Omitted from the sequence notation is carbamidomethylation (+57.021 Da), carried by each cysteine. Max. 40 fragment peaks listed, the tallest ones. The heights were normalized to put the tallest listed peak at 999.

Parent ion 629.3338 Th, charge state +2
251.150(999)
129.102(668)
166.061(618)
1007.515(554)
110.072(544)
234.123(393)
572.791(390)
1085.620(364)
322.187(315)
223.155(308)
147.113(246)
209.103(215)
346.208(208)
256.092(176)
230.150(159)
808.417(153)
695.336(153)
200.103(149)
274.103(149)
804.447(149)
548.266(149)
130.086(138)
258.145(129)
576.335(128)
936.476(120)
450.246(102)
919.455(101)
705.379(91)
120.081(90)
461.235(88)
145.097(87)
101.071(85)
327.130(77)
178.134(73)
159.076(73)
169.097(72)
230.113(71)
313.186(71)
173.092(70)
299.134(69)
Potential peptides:
1) IHAQLFSDAQK [0.99]
Formula: C56H88N16O17
Mass error: +1.4 ppm
Backbone bonds with an ion: 9 of 10
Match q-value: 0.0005
Marked peaks: imm Q 101.071, imm H 110.072, imm F 120.081, y1-H2O 129.102, y1-NH3 130.086, y1 147.113, int AQ 200.103, int HA 209.103, a2 223.155, b2 251.150, int SDA-H2O 256.092, y2-NH3 258.145, int SDA 274.103, int AQL 313.186, b3 322.187, y3 346.208, b4 450.246, y4 461.235, y5 548.266, y10++ 572.791, y6 695.336, y7 808.417, y8-NH3 919.455, y8 936.476, y9 1007.515

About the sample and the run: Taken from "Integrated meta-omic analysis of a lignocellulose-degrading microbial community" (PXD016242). Sample details: organism: SEM1b microbial consortium (Ruminiclostridium thermocellum, Coprothermobacter proteolyticus, Methanothermobacter thermautotrophicus and others); material: cells from culture; medium: spruce cellulose medium; time: 13 h. Peptides were generated by digestion with trypsin. The spectra come from Q Exactive, and fragmentation was by HCD.